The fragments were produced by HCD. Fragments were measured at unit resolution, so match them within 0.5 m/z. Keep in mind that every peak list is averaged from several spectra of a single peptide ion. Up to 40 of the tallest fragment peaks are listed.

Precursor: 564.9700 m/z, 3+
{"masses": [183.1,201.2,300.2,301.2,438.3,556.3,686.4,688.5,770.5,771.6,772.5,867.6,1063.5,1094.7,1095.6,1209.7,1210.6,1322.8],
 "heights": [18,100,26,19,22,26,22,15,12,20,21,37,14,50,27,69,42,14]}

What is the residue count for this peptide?
It contains 15 residues.

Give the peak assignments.
y3 +YKK at 438.3, y6 +YEH at 867.6, y9 +GGL at 1094.7, y10 +D at 1209.7, y11 +L at 1322.8, b2 +TV at 201.2, b3 +V at 300.2, y5-H2O at 686.4, y12-H2O(2+) at 688.5, b2-H2O at 183.1, y9 isotope at 1095.6, y10 isotope at 1210.6

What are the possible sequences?
TVVALDGGLYEHYKK - secure

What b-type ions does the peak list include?
b2 and b3.

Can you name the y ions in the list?
y3, y6, y9, y10 and y11.

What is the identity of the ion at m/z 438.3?
Ion y3 is the peak at m/z 438.3: the last 3 residues (YKK), charge 1+.